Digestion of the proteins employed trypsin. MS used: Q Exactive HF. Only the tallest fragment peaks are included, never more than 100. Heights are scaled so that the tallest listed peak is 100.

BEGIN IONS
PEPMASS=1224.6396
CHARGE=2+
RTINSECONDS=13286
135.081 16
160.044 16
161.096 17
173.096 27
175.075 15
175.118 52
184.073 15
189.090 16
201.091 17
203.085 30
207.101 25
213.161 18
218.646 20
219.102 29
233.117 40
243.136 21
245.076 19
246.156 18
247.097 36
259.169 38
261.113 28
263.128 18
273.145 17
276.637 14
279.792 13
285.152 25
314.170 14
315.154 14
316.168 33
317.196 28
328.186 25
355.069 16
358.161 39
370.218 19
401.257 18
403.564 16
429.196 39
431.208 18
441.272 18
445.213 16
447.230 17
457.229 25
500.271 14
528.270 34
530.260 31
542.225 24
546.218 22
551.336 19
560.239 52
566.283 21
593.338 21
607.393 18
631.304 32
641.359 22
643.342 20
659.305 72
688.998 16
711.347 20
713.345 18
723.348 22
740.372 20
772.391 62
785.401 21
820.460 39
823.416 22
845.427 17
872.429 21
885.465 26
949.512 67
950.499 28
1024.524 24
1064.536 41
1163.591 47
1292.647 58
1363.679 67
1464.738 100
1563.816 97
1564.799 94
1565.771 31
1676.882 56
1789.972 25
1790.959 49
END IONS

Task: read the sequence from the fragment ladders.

Neutral mass 2447.265 Da (precursor m/z 1224.6396, 2+).

y series, reading in from the C-terminus, initial value water plus a proton (19.018):
y1 175.118: +156.100 = R
y2 246.156: +71.038 = A
y3 317.196: +71.040 = A
y5 593.338: +276.142 = a gap (could be L/I + Y, in either order)
y7 820.460: +227.122 = a gap (could be A + R, or L/I + N, or Q + V, in either order)
y8 949.512: +129.052 = E
y9 1064.536: +115.024 = D
y10 1163.591: +99.055 = V
y11 1292.647: +129.056 = E
y12 1363.679: +71.032 = A
y13 1464.738: +101.059 = T
y14 1563.816: +99.078 = V
y15 1676.882: +113.066 = L/I
y16 1789.972: +113.090 = L/I
From the end of the y ladder to the whole peptide (MH+): 658.30 = a gap of unknown composition

b ladder, read from the N-terminal end, beginning with a proton (1.007):
b2 203.085: +202.078 = a gap (could be A + M, or D + S, or T + T, in either order)
b3 316.168: +113.083 = L/I
b4 445.213: +129.045 = E
b5 560.239: +115.026 = D
b6 659.305: +99.066 = V
b7 772.391: +113.086 = L/I
b8 885.465: +113.074 = L/I

Result: <gap 202.078>LEDVLLVTAEVDE<gap 227.122><gap 276.142>AAR, incomplete where a mass is shown. Any L could be I.

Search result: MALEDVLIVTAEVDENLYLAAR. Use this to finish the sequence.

MA accounts for the 202.078 gap (calc. 202.078).
NL accounts for the 227.122 gap (calc. 227.127).
YL accounts for the 276.142 gap (calc. 276.147).
Calculated mass 2447.262 Da; observed 2447.265 Da.

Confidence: 99%
Marked peaks: 175.12 (y1) | 203.09 (b2) | 213.16 (internal-VL) | 243.14 (internal-LE) | 245.08 (internal-ED) | 246.16 (y2) | 314.17 (internal-ALE) | 316.17 (b3) | 317.20 (y3) | 328.19 (internal-DVL) | 358.16 (internal-LED) | 429.20 (internal-ALED) | 441.27 (internal-DVLI) | 445.21 (b4) | 457.23 (internal-LEDV) | 542.23 (b5-18) | 560.24 (b5) | 593.34 (y5) | 659.31 (b6) | 772.39 (b7) | 820.46 (y7) | 885.47 (b8) | 949.51 (y8) | 1064.54 (y9) | 1163.59 (y10) | 1292.65 (y11) | 1363.68 (y12) | 1464.74 (y13) | 1563.82 (y14) | 1676.88 (y15) | 1789.97 (y16)